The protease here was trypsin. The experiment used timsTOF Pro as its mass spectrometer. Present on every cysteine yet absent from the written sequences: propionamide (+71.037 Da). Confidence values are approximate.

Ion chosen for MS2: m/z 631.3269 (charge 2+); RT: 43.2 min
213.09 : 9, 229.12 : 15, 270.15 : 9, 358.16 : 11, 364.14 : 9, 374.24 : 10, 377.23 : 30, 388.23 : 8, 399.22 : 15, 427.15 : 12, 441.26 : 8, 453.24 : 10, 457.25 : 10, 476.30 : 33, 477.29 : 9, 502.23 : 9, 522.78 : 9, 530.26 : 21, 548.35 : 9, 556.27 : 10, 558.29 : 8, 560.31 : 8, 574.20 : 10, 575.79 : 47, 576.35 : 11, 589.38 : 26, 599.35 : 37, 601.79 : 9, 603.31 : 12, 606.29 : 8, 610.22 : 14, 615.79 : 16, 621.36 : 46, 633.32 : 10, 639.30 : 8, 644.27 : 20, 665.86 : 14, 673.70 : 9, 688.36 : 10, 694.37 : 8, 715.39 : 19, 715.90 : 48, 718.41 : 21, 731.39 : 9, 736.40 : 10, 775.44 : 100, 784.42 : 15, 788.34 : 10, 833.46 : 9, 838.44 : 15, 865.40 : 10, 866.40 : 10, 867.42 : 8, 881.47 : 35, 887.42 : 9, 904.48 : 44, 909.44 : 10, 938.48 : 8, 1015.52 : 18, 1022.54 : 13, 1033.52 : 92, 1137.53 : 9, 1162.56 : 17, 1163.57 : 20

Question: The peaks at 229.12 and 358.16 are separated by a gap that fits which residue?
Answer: Taking the difference yields 129.04, in agreement with glutamate (E), residue mass 129.04.

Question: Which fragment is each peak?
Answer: y3+ +MVK = 377.23; y4+ +V = 476.30; y5+ +I = 589.38; y6+ +E = 718.41; y7+ +G = 775.44; y7++ = 388.23; y8+ +E = 904.48; y9+ +E = 1033.52; y10+ +E = 1162.56; b2+ +VE = 229.12; b3+ +E = 358.16; y9-H2O+ = 1015.52; b8-H2O+ = 867.42; y10+ M+1 = 1163.57

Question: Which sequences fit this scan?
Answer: VEEEGEIVMVK - almost certain